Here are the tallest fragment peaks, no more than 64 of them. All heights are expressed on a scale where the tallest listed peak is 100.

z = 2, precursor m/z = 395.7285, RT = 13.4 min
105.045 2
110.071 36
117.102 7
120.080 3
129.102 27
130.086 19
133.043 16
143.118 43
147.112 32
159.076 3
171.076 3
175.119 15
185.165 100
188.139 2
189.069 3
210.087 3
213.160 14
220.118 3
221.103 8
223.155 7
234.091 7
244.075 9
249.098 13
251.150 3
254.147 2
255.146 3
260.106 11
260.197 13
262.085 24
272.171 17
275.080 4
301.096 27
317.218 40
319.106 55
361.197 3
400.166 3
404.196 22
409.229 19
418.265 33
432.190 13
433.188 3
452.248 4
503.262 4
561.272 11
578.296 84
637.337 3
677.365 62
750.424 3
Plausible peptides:
* IVC[Carbamidomethyl]TGLK | 0.99
Molecular formula: C34H63N9O10S
Calculated mass: 789.4419 Da
Error: +0.7 ppm
Bonds covered: 6 of 6
Taxon: Mus musculus
Residues whose order the peaks leave open: none
Peak labels: y1-H2O at 129.10 | y1-NH3 at 130.09 | immonium C(cam) at 133.04 | y1 at 147.11 | TG internal at 159.08 | a2 at 185.17 | b2 at 213.16 | C[Carbamidomethyl]T-CO internal at 234.09 | C[Carbamidomethyl]T-H2O internal at 244.08 | VC[Carbamidomethyl] internal at 260.11 | y2 at 260.20 | C[Carbamidomethyl]T internal at 262.09 | C[Carbamidomethyl]TG-H2O internal at 301.10 | y3 at 317.22 | C[Carbamidomethyl]TG internal at 319.11 | y4 at 418.27 | C[Carbamidomethyl]TGL internal at 432.19 | y5-NH3 at 561.27 | y5 at 578.30 | y6 at 677.37

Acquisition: Sample species: Mus musculus. Cleavage enzyme: trypsin. Spectra were acquired by HCD fragmentation; the instrument was Q Exactive HF.